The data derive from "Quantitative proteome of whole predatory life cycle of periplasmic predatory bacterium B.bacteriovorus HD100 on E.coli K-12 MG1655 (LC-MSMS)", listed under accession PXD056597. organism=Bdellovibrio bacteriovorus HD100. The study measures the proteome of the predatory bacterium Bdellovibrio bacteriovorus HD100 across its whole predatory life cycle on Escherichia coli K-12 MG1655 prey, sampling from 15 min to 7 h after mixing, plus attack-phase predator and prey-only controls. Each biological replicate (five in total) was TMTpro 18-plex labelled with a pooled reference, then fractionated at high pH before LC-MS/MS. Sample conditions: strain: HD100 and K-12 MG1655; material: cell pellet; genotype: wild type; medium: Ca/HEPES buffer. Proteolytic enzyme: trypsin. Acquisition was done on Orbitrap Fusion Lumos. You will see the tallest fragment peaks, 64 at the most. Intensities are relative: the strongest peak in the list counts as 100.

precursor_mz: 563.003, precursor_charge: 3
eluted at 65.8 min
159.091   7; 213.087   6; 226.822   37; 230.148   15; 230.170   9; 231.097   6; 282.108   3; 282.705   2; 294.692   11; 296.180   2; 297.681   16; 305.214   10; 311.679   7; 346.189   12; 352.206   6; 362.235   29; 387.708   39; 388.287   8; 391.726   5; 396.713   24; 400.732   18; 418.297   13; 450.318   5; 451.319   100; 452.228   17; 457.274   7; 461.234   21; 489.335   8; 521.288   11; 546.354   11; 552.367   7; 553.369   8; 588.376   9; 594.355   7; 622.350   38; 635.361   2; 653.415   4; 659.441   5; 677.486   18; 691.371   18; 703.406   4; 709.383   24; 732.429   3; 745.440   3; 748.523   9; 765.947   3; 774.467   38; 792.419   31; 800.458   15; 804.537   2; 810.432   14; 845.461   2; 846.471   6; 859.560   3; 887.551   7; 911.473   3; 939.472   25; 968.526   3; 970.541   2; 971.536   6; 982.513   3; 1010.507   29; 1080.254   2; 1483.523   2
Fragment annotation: 451.319 y1, 282.705 y2^2, 677.486 y3, 748.523 y4, 362.235 b1, 622.350 b3, 709.383 b4, 810.432 b5, 939.472 b6, 1010.507 b7, 859.560 y5-H2O, 691.371 b4-H2O, 792.419 b5-H2O, 594.355 a3, 911.473 a6, 982.513 a7, 213.087 internal-TE-H2O, 231.097 internal-TE, 305.214 whole tag
Top candidate: (tmtpro)-GPYSTEAILK(tmtpro), 99%
Modified residues: a TMTpro tag on the N-terminus and a TMTpro tag on K10
Formula: C65[13C]14H129N13[15N]4O22
Cleavages seen: 8 of 9
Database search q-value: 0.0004
From protein: Uncharacterized protein (Bd0075, Q6MRK3)
Neutral mass: 1685.987 Da
Order not shown by the fragments: P2-Y3